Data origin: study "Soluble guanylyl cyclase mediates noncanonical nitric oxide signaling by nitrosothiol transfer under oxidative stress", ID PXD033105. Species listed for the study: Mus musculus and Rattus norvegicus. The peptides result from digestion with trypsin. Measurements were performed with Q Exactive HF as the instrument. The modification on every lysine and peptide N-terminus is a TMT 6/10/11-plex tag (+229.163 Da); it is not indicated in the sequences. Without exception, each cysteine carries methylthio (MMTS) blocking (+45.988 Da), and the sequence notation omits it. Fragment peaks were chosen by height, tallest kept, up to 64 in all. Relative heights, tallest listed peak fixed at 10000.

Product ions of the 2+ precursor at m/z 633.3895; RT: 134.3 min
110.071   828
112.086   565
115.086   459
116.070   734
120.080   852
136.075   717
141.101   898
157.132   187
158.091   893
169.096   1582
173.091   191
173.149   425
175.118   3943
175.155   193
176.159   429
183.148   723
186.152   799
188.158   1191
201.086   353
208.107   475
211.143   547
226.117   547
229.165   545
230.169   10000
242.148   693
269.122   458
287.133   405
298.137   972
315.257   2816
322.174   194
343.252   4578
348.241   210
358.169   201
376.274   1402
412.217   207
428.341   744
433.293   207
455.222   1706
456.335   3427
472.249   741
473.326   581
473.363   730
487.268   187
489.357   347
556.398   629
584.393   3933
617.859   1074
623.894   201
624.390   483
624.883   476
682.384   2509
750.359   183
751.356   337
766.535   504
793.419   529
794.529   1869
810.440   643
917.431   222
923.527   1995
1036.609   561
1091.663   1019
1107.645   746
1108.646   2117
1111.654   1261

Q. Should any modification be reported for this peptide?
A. No reportable modification.

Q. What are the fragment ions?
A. {"112.09": "imm. R-NH3", "141.10": "int. PA-CO", "158.09": "y_1-NH3", "169.10": "int. PA", "173.09": "int. AE-CO", "175.12": "y_1", "183.15": "int. PL-CO", "201.09": "int. AE", "211.14": "int. PL", "226.12": "int. QP", "230.17": "tag ion", "242.15": "int. LQ", "287.13": "y_2-NH3", "298.14": "int. PAE", "315.26": "a_1", "343.25": "b_1", "358.17": "y_3-NH3", "428.34": "a_2", "455.22": "y_4-NH3", "456.34": "b_2", "472.25": "y_4", "556.40": "a_3", "584.39": "b_3", "624.39": "p-H2O++", "682.38": "y_6", "766.54": "a_5", "793.42": "y_7-NH3", "794.53": "b_5", "810.44": "y_7", "923.53": "y_8", "1091.66": "b_8"}

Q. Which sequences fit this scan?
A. LLQPLPAER
Probability correct: 99%

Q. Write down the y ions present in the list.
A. y1, y4, y6, y7 and y8.

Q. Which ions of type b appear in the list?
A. b1, b2, b3, b5 and b8.

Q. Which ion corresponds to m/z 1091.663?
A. The ion at m/z 1091.663 is b_8, corresponding to the first 8 residues (LLQPLPAE), charge 1+.